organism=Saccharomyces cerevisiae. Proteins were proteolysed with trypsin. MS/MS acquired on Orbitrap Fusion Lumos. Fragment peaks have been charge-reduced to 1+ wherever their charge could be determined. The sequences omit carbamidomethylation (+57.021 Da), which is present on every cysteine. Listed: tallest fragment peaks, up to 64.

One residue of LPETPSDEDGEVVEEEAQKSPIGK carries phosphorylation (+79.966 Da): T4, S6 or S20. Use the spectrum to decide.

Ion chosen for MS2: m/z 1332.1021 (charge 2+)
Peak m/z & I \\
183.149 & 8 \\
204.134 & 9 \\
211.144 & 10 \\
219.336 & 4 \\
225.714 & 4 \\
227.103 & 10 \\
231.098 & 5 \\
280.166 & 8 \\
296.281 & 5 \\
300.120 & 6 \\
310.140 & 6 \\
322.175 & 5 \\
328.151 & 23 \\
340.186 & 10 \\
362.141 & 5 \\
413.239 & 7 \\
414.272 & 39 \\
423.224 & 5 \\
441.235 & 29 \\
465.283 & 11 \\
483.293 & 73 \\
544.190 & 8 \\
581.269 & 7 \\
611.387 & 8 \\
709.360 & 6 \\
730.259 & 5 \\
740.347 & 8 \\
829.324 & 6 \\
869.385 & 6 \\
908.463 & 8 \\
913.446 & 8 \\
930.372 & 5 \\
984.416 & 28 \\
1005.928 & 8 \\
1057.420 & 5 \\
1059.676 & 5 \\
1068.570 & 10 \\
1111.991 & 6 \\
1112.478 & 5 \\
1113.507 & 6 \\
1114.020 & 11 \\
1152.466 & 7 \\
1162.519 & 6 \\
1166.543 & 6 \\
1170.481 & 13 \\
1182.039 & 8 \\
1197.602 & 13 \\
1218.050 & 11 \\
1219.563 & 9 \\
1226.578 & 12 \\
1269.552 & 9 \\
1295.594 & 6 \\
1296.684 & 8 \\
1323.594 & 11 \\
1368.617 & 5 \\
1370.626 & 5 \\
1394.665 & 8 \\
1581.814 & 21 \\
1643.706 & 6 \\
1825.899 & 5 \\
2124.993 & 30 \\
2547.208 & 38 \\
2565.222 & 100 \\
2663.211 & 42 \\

The site turns out to be S20: LPETPSDEDGEVVEEEAQKS[Phospho]PIGK. What is seen for b9 at 984.416, b11 at 1170.481 and b12 at 1269.552 fits S20 and does not fit S6. The modification must be on S20, not on T4, to fit b4 at 441.235, b9 at 984.416 and b11 at 1170.481.

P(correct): 99%
Assignments: 183.149 = a2, 204.134 = y2, 211.144 = b2, 227.103 = internal-PE, 231.098 = internal-ET, 300.120 = internal-PSD, 310.140 = internal-PET-H2O, 322.175 = b3-H2O, 328.151 = internal-PET, 340.186 = b3, 413.239 = a4, 414.272 = y4, 423.224 = b4-H2O, 441.235 = b4, 483.293 = y5-H3PO4, 544.190 = internal-PSDED, 581.269 = y5, 611.387 = y6-H3PO4, 709.360 = y6, 740.347 = b7, 869.385 = b8, 908.463 = y8, 913.446 = y17-H3PO4(2+), 984.416 = b9, 1068.570 = y10-H3PO4, 1111.991 = y20(2+), 1152.466 = b11-H2O, 1162.519 = y21(2+), 1166.543 = y10, 1170.481 = b11, 1197.602 = y11-H3PO4, 1226.578 = y23-H3PO4(2+), 1269.552 = b12, 1295.594 = y11, 1296.684 = y12-H3PO4, 1323.594 = precursor-NH3(2+), 1368.617 = b13, 1394.665 = y12, 1581.814 = y15-H3PO4, 1825.899 = y17-H3PO4, 2124.993 = y20-H3PO4, 2663.211 = precursor